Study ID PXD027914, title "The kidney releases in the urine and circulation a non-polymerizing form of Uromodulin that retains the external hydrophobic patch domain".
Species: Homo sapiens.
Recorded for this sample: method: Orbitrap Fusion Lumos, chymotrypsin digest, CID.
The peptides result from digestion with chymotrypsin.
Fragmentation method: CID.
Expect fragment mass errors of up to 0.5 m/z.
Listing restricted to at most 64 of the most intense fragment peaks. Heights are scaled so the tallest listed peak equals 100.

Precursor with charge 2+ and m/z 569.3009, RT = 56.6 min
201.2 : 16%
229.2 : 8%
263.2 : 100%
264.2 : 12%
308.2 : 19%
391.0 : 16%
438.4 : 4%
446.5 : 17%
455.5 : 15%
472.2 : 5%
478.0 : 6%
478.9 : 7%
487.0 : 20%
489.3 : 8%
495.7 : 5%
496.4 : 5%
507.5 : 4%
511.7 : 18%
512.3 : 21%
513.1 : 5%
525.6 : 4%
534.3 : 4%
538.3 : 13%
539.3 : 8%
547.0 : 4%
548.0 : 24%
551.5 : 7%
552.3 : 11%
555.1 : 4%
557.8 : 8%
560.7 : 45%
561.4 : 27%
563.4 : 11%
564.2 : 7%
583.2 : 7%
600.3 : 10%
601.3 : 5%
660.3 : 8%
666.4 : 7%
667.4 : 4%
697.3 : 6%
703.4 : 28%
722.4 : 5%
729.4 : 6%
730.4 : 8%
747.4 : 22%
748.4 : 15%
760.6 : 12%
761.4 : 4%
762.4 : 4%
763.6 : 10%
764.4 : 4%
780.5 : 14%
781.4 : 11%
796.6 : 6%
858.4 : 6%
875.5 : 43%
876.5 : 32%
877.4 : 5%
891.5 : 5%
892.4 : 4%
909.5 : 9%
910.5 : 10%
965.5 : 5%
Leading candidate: DLENKFKPF - confident, 99%
Modified residues: none
Molecular formula: C54H80N12O15
Calculated monoisotopic mass: 1136.5866 Da
Matched intensity: 48%
Precursor neutral mass: 1136.587 Da
Labelled peaks: a(2) at 201.2 | b(2) at 229.2 | y(2) at 263.2 | y(6)²⁺ at 391.0 | y(7)²⁺ at 455.5 | b(4) at 472.2 | b(8)²⁺ at 487.0 | y(4) at 538.3 | precursor-H2O²⁺ at 560.7 | b(5)-NH3 at 583.2 | b(5) at 600.3 | b(5) iso1 at 601.3 | y(5) at 666.4 | b(6)-H2O at 729.4 | b(6)-NH3 at 730.4 | b(6) at 747.4 | y(6)-H2O at 762.4 | y(6) at 780.5 | b(7)-NH3 at 858.4 | b(7) at 875.5 | y(7)-H2O at 891.5 | y(7) at 909.5